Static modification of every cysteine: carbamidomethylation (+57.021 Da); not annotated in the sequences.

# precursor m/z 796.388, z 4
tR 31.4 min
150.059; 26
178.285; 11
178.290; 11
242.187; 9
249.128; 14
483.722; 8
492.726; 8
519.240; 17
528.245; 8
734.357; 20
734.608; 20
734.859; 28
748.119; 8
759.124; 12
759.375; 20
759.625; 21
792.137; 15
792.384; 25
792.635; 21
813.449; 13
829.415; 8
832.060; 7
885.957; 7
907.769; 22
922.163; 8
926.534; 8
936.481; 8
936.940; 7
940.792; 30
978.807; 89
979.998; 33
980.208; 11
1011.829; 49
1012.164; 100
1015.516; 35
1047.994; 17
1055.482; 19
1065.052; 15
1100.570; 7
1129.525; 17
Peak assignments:
- y1, 150.059
- y2, 249.128
- b17^2, 936.940
- b23^3, 832.060
- b25^3, 907.769
- b26^3, 940.792
- b27^3, 978.807
- b28^3, 1011.829
- prec-17^4, 792.137
- prec-17^4 13C, 792.384
- prec-17^4 13C2, 792.635
- b28^3 13C, 1012.164
First choice: KTNLAGLMDGYFHHEASIEGGQHLNVNVM
Reliability: 0.65
Competing matches: something else 0.35
Neutral mass: 3181.523 Da

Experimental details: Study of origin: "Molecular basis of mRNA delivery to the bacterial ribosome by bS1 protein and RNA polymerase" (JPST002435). Biological source: Escherichia coli. Proteins were cut into peptides with trypsin. Instrument: Orbitrap Fusion Lumos; fragmentation: HCD.